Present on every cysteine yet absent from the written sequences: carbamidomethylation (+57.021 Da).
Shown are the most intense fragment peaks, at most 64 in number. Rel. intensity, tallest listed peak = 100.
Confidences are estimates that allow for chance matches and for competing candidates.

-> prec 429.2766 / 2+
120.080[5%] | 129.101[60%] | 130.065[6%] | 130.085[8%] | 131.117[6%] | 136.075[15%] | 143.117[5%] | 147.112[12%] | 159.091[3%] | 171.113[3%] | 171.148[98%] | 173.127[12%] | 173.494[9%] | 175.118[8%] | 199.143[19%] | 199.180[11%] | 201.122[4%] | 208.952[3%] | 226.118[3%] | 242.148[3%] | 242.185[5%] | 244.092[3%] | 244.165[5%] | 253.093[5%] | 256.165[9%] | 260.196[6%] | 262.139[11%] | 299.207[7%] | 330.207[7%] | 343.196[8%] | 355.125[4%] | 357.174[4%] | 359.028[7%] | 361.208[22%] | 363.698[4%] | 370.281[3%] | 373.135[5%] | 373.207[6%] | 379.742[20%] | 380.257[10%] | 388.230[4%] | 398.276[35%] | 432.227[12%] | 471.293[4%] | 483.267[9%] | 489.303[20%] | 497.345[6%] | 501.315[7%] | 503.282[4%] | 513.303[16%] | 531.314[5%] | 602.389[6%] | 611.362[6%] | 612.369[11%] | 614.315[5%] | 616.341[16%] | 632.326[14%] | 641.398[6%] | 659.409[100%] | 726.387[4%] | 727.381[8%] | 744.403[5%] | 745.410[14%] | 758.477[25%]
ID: VVGIKVDK
Conf.: 0.99
Monoisotopic mass: 856.5382 Da; Mass error: +0.5 ppm; Matched intensity: 63%; Bond coverage: 7 of 7; Neutral mass: 856.539 Da; Cleavage: one end was not made by the enzyme; Residues the ladder does not order: none
What each peak is: 147.112 y1, 262.139 y2, 361.208 y3, 489.303 y4, 602.389 y5, 659.409 y6, 330.207 y6++, 758.477 y7, 379.742 y7++, 199.143 b2, 256.165 b3, 497.345 b5, 129.101 y1-H2O, 130.085 y1-NH3, 343.196 y3-H2O, 471.293 y4-H2O, 641.398 y6-H2O, 171.148 a2, 143.117 internal GI-CO, 171.113 internal GI, 242.185 internal IK, 299.207 internal GIK, 398.276 internal VGIK

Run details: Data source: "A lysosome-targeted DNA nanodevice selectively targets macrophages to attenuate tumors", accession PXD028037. Source species: Mus musculus. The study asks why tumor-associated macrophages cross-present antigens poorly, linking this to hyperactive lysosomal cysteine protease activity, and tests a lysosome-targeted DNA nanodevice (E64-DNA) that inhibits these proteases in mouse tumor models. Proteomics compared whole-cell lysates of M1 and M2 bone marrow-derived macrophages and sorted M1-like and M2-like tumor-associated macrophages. Digestion enzyme: trypsin. MS/MS on Orbitrap Fusion Lumos, fragmentation by HCD.